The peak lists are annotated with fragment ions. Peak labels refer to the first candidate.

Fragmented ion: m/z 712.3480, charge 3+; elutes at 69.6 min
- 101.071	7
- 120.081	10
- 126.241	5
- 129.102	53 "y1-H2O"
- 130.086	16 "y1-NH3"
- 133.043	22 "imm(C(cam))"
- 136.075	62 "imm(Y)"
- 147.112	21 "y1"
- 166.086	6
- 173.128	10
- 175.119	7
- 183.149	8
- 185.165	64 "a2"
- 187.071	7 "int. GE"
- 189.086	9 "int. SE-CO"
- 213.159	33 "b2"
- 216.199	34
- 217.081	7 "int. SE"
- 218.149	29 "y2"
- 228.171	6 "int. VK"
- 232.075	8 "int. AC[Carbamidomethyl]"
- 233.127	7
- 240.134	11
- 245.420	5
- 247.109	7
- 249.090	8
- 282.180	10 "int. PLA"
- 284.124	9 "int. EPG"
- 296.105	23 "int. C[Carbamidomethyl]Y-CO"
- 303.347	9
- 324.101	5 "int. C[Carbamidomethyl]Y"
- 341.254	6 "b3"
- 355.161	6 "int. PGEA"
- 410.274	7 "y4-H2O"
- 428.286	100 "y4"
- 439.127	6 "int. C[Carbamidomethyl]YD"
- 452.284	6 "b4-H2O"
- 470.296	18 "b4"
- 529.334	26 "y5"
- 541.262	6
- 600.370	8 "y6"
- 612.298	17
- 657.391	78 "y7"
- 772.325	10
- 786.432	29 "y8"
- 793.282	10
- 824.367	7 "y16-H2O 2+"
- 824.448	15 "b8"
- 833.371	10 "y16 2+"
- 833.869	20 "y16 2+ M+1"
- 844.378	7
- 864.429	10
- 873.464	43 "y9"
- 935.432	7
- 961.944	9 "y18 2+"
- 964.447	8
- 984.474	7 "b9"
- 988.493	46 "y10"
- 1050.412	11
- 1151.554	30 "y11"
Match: IVKEPGEAC[Carbamidomethyl]YDSEGATPLAK [99%]
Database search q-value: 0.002
Specificity: one end was not made by the enzyme
Residues whose order the peaks leave open: I1-V2, P5-A8, P17-L18

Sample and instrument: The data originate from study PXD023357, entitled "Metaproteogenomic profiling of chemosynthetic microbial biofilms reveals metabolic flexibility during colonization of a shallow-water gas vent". Protease: trypsin.